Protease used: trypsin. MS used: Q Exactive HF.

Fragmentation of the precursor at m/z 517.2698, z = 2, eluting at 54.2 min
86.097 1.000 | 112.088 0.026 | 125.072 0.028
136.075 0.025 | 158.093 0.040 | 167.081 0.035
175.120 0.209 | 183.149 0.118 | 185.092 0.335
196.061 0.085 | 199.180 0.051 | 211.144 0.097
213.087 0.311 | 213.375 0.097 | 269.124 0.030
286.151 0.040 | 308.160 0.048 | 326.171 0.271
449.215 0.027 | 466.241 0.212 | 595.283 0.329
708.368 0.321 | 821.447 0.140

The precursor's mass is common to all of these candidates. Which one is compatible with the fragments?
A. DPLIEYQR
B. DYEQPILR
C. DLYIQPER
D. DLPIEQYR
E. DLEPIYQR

A, which is DPLIEYQR.

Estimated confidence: 0.99
Peak identities: 86.097 immonium L/I, 112.088 immonium R-NH3, 136.075 immonium Y, 158.093 y1-NH3, 175.120 y1, 183.149 int. PL-CO, 185.092 a2, 211.144 int. PL, 213.087 b2, 286.151 y2-NH3, 308.160 b3-H2O, 326.171 b3, 449.215 y3-NH3, 466.241 y3, 595.283 y4, 708.368 y5, 821.447 y6